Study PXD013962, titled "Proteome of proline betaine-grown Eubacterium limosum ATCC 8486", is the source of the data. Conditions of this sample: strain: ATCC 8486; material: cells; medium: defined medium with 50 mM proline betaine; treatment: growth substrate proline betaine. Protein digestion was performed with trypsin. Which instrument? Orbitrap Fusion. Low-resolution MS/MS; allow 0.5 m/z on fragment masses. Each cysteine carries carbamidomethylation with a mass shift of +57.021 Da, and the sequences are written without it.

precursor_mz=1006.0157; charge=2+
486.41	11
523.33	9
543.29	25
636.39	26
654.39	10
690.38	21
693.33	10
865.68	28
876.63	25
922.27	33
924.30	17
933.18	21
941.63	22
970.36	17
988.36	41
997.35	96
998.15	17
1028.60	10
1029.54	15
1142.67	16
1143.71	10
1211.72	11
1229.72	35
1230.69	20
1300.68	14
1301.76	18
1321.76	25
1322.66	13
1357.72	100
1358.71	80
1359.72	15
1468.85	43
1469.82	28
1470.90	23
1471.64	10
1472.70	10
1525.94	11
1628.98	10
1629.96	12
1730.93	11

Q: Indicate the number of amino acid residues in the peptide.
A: It has 21 residues.

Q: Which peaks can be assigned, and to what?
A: 1357.72 [y14], 997.35 [precursor-H2O^2], 1358.71 [y14 iso1], 1468.85 [b16], 1229.72 [y12], 922.27 [y19^2], 1469.82 [b16 iso1], 865.68 [y18^2], 636.39 [b7-H2O], 543.29 [y5], 876.63 [b19^2], 1321.76 [b15], 941.63 [y9], 933.18 [b20^2], 690.38 [y6], 1230.69 [y12 iso1], 1142.67 [y11], 1300.68 [y13], 1322.66 [b15 iso1], 1629.96 [y17 iso1], 1525.94 [b17], 486.41 [y4], 1211.72 [y12-H2O], 1628.98 [y17], 1143.71 [y11 iso1], 654.39 [b7], 1028.60 [y10], 523.33 [b6-H2O]

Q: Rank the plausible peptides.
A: APLTGTIGASNSGGHFGPELK, confident, 99%

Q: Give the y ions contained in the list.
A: y4, y5, y6, y9, y10, y11, y12, y13, y14, y17, y18 and y19.

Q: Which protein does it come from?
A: Aldehyde ferredoxin oxidoreductase (B2M23_16025, A0AAC9W3R8), residues 83 to 103 (not unique: other genes encoding it, 1).

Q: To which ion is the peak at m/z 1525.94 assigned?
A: The peak at m/z 1525.94 belongs to b17, i.e. the first 17 residues (APLTGTIGASNSGGHFG), charge 1+.

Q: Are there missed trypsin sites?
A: No missed sites.